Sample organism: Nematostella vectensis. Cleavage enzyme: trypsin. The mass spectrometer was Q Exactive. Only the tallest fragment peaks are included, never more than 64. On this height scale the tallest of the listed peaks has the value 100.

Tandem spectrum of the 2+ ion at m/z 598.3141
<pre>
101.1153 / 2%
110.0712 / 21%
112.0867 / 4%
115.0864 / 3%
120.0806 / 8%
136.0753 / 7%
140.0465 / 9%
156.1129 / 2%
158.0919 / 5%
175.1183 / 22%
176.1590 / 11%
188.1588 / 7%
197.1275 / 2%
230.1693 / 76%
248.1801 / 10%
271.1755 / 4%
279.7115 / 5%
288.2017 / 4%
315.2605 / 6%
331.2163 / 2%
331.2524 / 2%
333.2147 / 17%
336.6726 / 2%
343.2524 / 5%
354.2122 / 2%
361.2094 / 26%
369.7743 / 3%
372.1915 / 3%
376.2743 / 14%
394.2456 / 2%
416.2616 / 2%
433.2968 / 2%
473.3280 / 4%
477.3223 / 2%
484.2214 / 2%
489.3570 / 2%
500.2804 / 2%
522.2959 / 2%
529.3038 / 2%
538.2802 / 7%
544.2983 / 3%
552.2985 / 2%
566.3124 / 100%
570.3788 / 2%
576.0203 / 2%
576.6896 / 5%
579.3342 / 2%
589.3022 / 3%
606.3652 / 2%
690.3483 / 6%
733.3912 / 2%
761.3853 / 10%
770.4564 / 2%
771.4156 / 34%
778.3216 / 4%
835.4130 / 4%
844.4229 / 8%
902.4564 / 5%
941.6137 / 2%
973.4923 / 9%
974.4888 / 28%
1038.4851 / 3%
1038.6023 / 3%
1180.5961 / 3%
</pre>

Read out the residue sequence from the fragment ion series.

In neutral form, the 2+ precursor at m/z 598.3141 has a mass of 1194.614 Da.

y series, reading in from the C-terminus, initial value water plus a proton (19.018):
y1 175.1183: +156.1005 = R
y2 288.2017: +113.0834 = L/I
y(n) 835.4130: +547.2113 = a gap, not read here
Between the last y ion and the whole peptide (MH+): 360.21 = M with the terminal +229.16

Take a proton (1.007) as the start and read the b series from the N-terminus:
b1 361.2094: +360.2021 = M with the terminal +229.16
b3 589.3022: +228.0928 = maybe D + L/I, or E + V, or M + P, or N + N; order not shown
b4 690.3483: +101.0461 = T
b5 761.3853: +71.0370 = A
Remainder from the last b ion to MH+ minus water: 416.23 = a gap, not read here

Joining the ladders at b 761.3853 and y 288.2017: 147.04 = M(+15.99)

That gives (tmt)-M(228.0928 Da)TAM(ox)LR; these steps do not settle the rest. Each L may be isoleucine.

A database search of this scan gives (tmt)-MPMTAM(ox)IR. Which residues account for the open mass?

228.0928: PM, 228.093 by calculation
Peptide mass: 1194.613 Da (calculated).

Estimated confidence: 99%
Interpreted peaks: 175.1183 is y1 +R, 288.2017 is y2 +I, 835.4130 is y7, 361.2094 is b1 +(tmt)-M, 589.3022 is b3 +PM, 690.3483 is b4 +T, 761.3853 is b5 +A, 158.0919 is y1-NH3, 271.1755 is y2-NH3, 771.4156 is y7-CH4SO, 844.4229 is b6-CH4SO, 333.2147 is a1, 733.3912 is a5, 566.3124 is parent-CH4SO 2+, 112.0867 is immonium R-NH3, 230.1693 is whole tag